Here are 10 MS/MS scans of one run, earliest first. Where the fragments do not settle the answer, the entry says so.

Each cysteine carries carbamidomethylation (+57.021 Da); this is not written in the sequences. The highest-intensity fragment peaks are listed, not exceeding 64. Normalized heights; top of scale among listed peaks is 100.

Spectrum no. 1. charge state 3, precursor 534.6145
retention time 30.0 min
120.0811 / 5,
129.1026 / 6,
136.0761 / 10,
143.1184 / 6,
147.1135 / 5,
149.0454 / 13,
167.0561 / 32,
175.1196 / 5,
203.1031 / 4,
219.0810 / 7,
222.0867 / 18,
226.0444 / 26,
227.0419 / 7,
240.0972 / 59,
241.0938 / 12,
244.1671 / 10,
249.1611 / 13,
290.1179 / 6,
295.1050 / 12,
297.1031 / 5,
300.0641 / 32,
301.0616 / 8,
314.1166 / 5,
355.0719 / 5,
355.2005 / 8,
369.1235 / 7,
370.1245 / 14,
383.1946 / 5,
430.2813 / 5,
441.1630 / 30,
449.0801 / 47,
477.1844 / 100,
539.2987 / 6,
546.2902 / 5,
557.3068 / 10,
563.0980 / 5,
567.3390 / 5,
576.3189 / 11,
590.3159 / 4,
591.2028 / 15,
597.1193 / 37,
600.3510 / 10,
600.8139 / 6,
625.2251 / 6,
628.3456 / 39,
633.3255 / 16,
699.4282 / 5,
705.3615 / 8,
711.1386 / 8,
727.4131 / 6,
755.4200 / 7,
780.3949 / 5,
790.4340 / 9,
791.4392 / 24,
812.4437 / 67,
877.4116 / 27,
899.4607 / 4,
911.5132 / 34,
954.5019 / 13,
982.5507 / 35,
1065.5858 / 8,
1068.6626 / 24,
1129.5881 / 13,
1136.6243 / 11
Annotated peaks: 175.1196 y1+ | 430.2813 y4+ | 567.3390 y5+ | 755.4200 y7+ | 812.4437 y8+ | 911.5132 y9+ | 982.5507 y10+ | 1129.5881 y11+ | 600.8139 y12++ | 1065.5858 y11-CH4SO+ | 1136.6243 y12-CH4SO+ | 383.1946 b4-H2O+ | 203.1031 a2+
First choice: ETGLAM[Oxidation]AVGSTHAALR with an M+1 precursor (0.90)
Backbone bonds with an ion: 9 of 15 | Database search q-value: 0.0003

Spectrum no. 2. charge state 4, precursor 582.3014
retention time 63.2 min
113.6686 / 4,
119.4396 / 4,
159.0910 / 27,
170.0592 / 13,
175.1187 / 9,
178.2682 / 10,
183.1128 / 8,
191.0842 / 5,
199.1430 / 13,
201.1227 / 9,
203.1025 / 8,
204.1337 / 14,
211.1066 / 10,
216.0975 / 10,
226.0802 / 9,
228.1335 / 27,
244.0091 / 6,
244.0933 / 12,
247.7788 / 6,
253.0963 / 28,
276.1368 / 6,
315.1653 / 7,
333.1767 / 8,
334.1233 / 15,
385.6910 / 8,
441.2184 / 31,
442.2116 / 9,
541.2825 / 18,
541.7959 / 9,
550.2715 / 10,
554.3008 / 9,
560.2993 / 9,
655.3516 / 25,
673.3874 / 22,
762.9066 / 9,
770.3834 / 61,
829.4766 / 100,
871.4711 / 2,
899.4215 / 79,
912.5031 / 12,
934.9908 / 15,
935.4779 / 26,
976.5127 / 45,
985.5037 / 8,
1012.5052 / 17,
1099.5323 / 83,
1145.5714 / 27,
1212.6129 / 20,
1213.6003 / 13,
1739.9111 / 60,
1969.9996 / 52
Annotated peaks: 175.1187 y1+ | 441.2184 y3+ | 554.3008 y4+ | 655.3516 y5+ | 770.3834 y6+ | 385.6910 y6++ | 899.4215 y7+ | 1012.5052 y8+ | 1099.5323 y9+ | 550.2715 y9++ | 1212.6129 y10+ | 1739.9111 y14+ | 934.9908 y15++ | 1969.9996 y16+ | 985.5037 y16++ | 228.1335 b2+ | 976.5127 y16-H2O++ | 211.1066 b2-NH3+ | 183.1128 int LS-H2O | 201.1227 int LS | 216.0975 int NE-CO | 226.0802 int NE-H2O | 244.0933 int NE
First choice: INETESEK[Butyryl]LLSLEDTLHER (0.80)

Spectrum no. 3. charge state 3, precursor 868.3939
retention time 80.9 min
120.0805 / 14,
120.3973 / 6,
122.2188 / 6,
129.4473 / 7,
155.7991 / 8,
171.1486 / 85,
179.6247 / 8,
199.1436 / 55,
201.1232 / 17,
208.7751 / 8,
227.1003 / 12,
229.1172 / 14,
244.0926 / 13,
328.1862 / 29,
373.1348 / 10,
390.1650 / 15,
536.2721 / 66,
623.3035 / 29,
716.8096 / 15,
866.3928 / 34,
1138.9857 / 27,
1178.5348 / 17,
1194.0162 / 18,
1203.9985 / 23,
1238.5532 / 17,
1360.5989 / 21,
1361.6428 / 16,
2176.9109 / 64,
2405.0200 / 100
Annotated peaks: 536.2721 y4+ | 623.3035 y5+ | 866.3928 y7+ | 1360.5989 y11+ | 2176.9109 y18+ | 2405.0200 y20+ | 199.1436 b2+ | 328.1862 b3+ | 1194.0162 y20-H2O++ | 171.1486 a2+ | 201.1232 int VE-CO | 229.1172 int VE | 244.0926 int NE | 373.1348 int NEE | 390.1650 int PYE | 120.0805 imm F
First choice: VVEVNEELEDSPEFVNESPYEK with a sodium ion in place of a proton (+21.982 Da); the site is not settled (0.40)

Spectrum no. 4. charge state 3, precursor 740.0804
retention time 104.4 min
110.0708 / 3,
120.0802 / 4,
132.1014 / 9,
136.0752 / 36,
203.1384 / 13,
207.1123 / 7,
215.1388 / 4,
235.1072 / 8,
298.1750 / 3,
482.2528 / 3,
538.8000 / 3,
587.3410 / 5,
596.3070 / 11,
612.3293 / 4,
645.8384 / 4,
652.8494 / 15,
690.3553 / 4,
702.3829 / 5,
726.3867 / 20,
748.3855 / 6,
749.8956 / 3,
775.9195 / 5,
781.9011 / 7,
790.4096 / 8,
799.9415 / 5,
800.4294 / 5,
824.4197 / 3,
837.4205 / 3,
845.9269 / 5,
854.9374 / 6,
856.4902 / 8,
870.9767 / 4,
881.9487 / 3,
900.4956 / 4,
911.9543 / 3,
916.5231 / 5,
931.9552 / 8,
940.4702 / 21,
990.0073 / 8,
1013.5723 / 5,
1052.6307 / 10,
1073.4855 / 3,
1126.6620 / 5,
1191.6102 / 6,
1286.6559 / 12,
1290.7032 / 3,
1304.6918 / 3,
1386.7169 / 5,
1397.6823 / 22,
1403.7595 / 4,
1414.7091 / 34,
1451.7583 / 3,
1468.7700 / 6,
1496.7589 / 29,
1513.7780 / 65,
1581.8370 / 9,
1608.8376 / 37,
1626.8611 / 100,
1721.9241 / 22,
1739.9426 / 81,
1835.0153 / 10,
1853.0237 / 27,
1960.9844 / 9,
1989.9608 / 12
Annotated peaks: 132.1014 y1+ | 203.1384 y2+ | 824.4197 b7+ | 1286.6559 b11+ | 1414.7091 b12+ | 1513.7780 b13+ | 1626.8611 b14+ | 1739.9426 b15+ | 1853.0237 b16+ | 1397.6823 b12-NH3+ | 1496.7589 b13-NH3+ | 748.3855 b13-H2O++ | 1608.8376 b14-H2O+ | 1721.9241 b15-H2O+ | 1835.0153 b16-H2O+ | 1386.7169 a12+ | 207.1123 int YA-CO | 235.1072 int YA | 690.3553 int PVEHQV | 110.0708 imm H | 136.0752 imm Y
First choice: QDQNKPLPVEHQVLIIYAL (0.99)
Backbone bonds with an ion: 9 of 18 | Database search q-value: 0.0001 | Protein match: ATP synthase subunit alpha (atpA, P63675) | Organism: Staphylococcus aureus

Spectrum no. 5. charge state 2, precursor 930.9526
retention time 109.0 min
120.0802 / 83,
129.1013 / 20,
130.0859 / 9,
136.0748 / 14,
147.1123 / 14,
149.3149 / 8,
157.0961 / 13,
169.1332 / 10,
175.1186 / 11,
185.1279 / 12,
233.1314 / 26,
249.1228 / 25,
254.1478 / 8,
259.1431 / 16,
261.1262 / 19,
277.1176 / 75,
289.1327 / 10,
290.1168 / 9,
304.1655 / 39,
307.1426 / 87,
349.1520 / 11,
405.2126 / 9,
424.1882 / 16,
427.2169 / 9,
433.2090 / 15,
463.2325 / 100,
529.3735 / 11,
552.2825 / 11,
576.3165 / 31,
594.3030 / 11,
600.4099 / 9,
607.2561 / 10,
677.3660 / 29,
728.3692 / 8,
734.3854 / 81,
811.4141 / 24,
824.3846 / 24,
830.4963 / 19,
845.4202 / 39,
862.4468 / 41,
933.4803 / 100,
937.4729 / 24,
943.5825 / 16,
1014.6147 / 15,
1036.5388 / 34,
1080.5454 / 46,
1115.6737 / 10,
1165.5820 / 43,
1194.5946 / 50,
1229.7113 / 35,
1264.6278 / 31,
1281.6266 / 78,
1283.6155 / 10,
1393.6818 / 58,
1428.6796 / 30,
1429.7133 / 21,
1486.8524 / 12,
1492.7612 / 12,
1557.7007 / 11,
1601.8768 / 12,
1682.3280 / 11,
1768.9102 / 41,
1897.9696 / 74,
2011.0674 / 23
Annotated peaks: 147.1123 y1+ | 307.1426 y2+ | 463.2325 y4+ | 576.3165 y5+ | 677.3660 y6+ | 734.3854 y7+ | 862.4468 y8+ | 933.4803 y9+ | 1080.5454 y10+ | 1194.5946 y11+ | 1281.6266 y12+ | 1428.6796 y13+ | 157.0961 b2+ | 304.1655 b3+ | 433.2090 b4+ | 130.0859 y1-NH3+ | 289.1327 y2-H2O+ | 290.1168 y2-NH3+ | 845.4202 y8-NH3+ | 129.1013 a2+ | 405.2126 a4+ | 249.1228 int FE-CO | 277.1176 int FE | 349.1520 int FSN | 424.1882 int FEF | 120.0802 imm F
First choice: GVFEFSNFAQGTIGVCK (0.99)
Backbone bonds with an ion: 14 of 16 | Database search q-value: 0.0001

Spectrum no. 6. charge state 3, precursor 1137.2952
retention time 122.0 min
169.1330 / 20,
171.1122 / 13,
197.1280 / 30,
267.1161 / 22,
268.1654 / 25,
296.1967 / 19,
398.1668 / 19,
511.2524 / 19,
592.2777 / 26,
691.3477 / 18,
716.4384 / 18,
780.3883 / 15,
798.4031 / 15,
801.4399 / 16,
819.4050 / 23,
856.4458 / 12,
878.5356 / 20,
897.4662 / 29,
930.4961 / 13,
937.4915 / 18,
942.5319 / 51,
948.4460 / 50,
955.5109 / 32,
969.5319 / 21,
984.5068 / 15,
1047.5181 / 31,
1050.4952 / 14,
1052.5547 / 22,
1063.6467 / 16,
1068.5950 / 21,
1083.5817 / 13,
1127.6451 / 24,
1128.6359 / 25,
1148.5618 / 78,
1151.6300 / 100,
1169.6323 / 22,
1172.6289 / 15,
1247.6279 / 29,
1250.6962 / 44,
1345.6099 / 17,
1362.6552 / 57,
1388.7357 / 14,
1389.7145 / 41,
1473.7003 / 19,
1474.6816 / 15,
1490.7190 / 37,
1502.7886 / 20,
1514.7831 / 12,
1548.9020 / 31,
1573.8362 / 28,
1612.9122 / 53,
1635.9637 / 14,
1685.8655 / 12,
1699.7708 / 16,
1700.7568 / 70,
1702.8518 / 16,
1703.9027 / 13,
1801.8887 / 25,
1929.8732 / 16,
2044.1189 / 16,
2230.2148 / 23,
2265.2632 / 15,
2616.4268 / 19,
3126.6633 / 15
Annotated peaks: 716.4384 y6+ | 942.5319 y8+ | 1127.6451 y10+ | 1612.9122 y14+ | 2044.1189 y19+ | 2230.2148 y21+ | 2616.4268 y25+ | 3126.6633 y31+ | 171.1122 b2+ | 878.5356 y8-CH4SO+ | 1063.6467 y10-CH4SO+ | 1573.8362 b32-H2O++
First choice: GLLPGN[Deamidated]GAITSVVSVSTGVSPQFIGKPEPIIM[Oxidation]VK (0.90)
Backbone bonds with an ion: 9 of 33 | Protein match: Acid sugar phosphatase (nagD, Q99VE8) | Organism: Staphylococcus aureus

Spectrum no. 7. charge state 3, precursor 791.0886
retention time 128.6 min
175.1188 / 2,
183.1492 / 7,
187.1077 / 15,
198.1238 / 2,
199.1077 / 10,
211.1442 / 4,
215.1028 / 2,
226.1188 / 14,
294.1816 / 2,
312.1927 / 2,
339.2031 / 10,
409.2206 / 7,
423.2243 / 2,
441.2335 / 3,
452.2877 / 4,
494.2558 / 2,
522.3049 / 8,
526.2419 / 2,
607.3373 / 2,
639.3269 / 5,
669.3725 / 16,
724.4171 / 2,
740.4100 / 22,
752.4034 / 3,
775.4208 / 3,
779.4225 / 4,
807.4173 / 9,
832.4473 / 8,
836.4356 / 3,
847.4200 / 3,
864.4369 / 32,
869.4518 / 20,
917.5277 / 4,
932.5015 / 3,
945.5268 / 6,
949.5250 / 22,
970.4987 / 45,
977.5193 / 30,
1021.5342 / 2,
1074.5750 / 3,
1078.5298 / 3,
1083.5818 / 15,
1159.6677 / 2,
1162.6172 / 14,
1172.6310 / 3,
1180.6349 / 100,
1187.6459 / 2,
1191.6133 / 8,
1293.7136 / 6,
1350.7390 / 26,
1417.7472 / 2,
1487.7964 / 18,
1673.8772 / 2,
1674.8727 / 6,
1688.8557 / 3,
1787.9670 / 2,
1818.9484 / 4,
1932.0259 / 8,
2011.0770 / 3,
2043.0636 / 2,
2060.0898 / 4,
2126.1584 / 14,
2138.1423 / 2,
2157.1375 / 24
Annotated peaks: 175.1188 y1+ | 409.2206 y3+ | 522.3049 y4+ | 669.3725 y5+ | 740.4100 y6+ | 869.4518 y7+ | 970.4987 y8+ | 1083.5818 y9+ | 1180.6349 y10+ | 1293.7136 y11+ | 1350.7390 y12+ | 1487.7964 y13+ | 1818.9484 y15+ | 1932.0259 y16+ | 2060.0898 y17+ | 2157.1375 y18+ | 215.1028 b2+ | 1078.5298 b9+ | 1191.6133 b10+ | 1162.6172 y10-H2O+ | 1688.8557 y14-NH3+ | 2043.0636 y17-NH3+ | 1021.5342 y17-H2O++ | 807.4173 b14-H2O++ | 187.1077 a2+ | 183.1492 int LP-CO | 198.1238 int PQ-CO | 211.1442 int LP | 226.1188 int PQ | 294.1816 int PLT-H2O | 312.1927 int PLT | 339.2031 int PQI | 441.2335 int PLTE | 452.2877 int PQII | 526.2419 int IW[Dioxidation]HG
First choice: DVPQIIW[Dioxidation]HGLPLTEAFLFSR (0.80)

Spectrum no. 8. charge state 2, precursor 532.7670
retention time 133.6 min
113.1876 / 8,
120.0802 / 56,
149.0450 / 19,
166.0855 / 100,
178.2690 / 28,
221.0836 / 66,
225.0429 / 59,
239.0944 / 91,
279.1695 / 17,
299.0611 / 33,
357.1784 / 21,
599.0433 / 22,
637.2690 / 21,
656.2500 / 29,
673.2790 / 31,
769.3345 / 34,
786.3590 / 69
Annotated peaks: 166.0855 y1+ | 279.1695 y2+ | 673.2790 b6+ | 786.3590 b7+ | 656.2500 b6-NH3+ | 769.3345 b7-NH3+ | 357.1784 int LEN | 120.0802 imm F
First choice: DNSLENLLF (0.80)

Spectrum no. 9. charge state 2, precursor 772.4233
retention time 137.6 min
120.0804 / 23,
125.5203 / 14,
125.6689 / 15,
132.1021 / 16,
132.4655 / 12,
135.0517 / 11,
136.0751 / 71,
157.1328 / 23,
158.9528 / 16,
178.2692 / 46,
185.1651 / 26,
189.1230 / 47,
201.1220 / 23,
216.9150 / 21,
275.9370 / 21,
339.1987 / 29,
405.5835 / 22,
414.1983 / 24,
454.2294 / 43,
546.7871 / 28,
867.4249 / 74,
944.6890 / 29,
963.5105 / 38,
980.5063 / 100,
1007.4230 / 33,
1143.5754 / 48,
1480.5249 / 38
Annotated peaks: 132.1021 y1+ | 189.1230 y2+ | 414.1983 b4+ | 867.4249 b8+ | 980.5063 b9+ | 1143.5754 b10+ | 157.1328 a2+ | 454.2294 int PLQD | 136.0751 imm Y
First choice: AIDNPLQDIYLVGL (0.90)
Backbone bonds with an ion: 6 of 13 | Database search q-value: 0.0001 | Protein match: ATP-dependent helicase/nuclease subunit A (addA, Q99VC3) | Organism: Staphylococcus aureus

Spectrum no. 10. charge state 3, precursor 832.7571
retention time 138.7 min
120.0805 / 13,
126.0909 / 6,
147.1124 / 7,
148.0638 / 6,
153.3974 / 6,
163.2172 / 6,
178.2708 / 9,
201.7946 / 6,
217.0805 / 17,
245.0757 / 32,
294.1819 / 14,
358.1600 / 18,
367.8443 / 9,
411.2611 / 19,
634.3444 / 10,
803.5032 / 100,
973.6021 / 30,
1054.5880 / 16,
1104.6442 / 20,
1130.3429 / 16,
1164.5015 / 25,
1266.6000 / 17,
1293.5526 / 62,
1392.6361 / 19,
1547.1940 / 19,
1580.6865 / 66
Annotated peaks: 147.1124 y1+ | 294.1819 y2+ | 803.5032 y7+ | 973.6021 y9+ | 1104.6442 y10+ | 245.0757 b2+ | 358.1600 b3+ | 1164.5015 b10+ | 1293.5526 b11+ | 1392.6361 b12+ | 1580.6865 b14+ | 217.0805 a2+ | 411.2611 int IPSL | 120.0805 imm F
First choice: DELEDVVVENEVMGIPSLLVFK + a sodium ion in place of a proton (+21.982 Da) (site open) (0.40)

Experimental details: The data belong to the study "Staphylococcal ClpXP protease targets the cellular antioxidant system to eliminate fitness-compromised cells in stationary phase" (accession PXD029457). The material is from Staphylococcus aureus. Digestion protease: trypsin. Recorded on Orbitrap Fusion Lumos.